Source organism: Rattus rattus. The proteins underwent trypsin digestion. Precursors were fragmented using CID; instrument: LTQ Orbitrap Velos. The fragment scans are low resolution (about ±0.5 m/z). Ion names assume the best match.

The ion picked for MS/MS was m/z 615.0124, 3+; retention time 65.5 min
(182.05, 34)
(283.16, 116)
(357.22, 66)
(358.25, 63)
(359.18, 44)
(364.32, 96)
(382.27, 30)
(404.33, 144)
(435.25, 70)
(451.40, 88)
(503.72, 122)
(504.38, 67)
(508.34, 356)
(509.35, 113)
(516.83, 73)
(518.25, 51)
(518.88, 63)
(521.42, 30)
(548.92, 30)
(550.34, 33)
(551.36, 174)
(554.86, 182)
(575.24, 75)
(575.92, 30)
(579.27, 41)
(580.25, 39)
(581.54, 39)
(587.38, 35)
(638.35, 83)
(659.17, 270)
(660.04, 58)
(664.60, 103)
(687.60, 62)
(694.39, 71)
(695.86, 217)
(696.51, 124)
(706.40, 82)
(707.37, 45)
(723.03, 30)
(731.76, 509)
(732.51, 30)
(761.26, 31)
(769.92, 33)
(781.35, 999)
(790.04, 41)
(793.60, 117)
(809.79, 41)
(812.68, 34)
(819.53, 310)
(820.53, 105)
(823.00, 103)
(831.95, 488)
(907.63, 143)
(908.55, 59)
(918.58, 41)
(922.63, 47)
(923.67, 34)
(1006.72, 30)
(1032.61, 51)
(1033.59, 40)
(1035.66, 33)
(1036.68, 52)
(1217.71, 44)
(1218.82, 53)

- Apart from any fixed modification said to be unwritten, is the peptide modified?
  Yes. Mods: an iTRAQ 8-plex tag on the N-terminus.

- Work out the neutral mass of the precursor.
  1842.015 Da, obtained as 3 × (m/z − 1.00728).

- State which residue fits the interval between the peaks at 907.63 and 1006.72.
  Observed 99.09, residue mass 99.07, matched to valine (V).

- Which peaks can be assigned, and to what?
  182.05 -> y1 +Y; 283.16 -> y2 +T; 382.27 -> y3 +V; 404.33 -> b1 +[iTRAQ8plex]-V; 664.60 -> b3 +FL; 793.60 -> b4 +E; 907.63 -> b5 +N; 1006.72 -> b6 +V; 503.72 -> b6²⁺; 695.86 -> b9²⁺ +IRD; 731.76 -> b10²⁺ +A; 781.35 -> b11²⁺ +V; 831.95 -> b12²⁺ +T; 364.32 -> y3-H2O; 435.25 -> y4-H2O; 550.34 -> y5-H2O; 706.40 -> y6-H2O; 819.53 -> y7-H2O; 918.58 -> y8-H2O; 1032.61 -> y9-H2O; 551.36 -> b2 or b7-H2O²⁺; 820.53 -> y7-H2O+i; 908.55 -> b5+i

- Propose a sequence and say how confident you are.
  #1 [iTRAQ8plex]-VFLENVIRDAVTY, 0.99

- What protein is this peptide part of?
  Histone H4 (H4c2, P62804, Rattus norvegicus), residues 61 to 73.

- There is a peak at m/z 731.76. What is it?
  Peak at m/z 731.76, assigned b10²⁺: the first 10 residues (VFLENVIRDA), charge 2+.

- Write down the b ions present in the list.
  b1, b3, b4, b5, b6, b9, b10, b11 and b12.